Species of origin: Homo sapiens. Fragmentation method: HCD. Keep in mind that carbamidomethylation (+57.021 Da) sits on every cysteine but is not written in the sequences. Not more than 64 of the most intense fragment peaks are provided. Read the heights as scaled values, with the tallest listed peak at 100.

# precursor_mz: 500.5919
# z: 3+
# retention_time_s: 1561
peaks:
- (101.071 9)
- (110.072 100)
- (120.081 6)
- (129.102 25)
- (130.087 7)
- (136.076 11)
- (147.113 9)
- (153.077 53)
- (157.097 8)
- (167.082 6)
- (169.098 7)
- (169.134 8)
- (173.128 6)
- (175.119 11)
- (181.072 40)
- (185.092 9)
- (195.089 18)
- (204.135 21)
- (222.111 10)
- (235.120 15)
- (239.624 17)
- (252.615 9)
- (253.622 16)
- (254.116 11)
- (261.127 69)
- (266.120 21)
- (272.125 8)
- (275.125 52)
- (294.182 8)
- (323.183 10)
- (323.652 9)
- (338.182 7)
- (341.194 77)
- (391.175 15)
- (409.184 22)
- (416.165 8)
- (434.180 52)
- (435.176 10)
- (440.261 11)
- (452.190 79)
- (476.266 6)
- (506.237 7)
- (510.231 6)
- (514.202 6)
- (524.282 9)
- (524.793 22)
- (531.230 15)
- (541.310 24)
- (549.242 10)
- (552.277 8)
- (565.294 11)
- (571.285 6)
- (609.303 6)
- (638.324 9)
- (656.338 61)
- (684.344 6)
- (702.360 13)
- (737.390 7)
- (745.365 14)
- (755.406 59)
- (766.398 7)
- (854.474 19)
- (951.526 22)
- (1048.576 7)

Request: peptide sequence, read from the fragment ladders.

The precursor has m/z 500.5919 and charge 3+, which gives a neutral mass of 1498.754 Da.

y series from the C-terminal end, starting value H2O + H+ (19.018):
y1 147.113: +128.095 = K
y2 204.135: +57.022 = G
y3 341.194: +137.059 = H
y4 440.261: +99.067 = V
y5 541.310: +101.049 = T
y6 656.338: +115.028 = D
y7 755.406: +99.068 = V
y8 854.474: +99.068 = V
y9 951.526: +97.052 = P
y10 1048.576: +97.050 = P
MH+ minus the last y ion: 451.19 = a gap (residues unknown)

Beginning at a proton (1.007), read the b ions from the N-terminus:
b1 181.072: +180.065 = H with the terminal +43.01
b? 452.190: +271.118 = a gap consistent with D + R
b? 549.242: +97.052 = P
b? 745.365: +196.123 = a gap consistent with P + V

That gives (+43.01)-H{271.118}PPVVDTVHGK; these steps do not settle the rest.

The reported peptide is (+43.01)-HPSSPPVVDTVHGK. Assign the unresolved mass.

The gap of 271.118 is PSS, calculated 271.117.
Calculated mass 1498.753 Da; observed 1498.754 Da.

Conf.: confident, 99%
Fragment matches:
147.113: y1
204.135: y2
341.194: y3
440.261: y4
541.310: y5
656.338: y6
755.406: y7
854.474: y8
951.526: y9
476.266: y9^2+
1048.576: y10
524.793: y10^2+
181.072: b1
452.190: b4
549.242: b5
275.125: b5^2+
323.652: b6^2+
745.365: b7
129.102: y1-H2O
130.087: y1-NH3
323.183: y3-H2O
524.282: y5-NH3
638.324: y6-H2O
737.390: y7-H2O
434.180: b4-H2O
531.230: b5-H2O
266.120: b5-H2O^2+
571.285: b11-H2O^2+
153.077: a1
157.097: internal PS-CO
167.082: internal PS-H2O
185.092: internal PS
195.089: internal HG
272.125: internal PSS
294.182: internal PPV
338.182: internal TVH
110.072: immonium H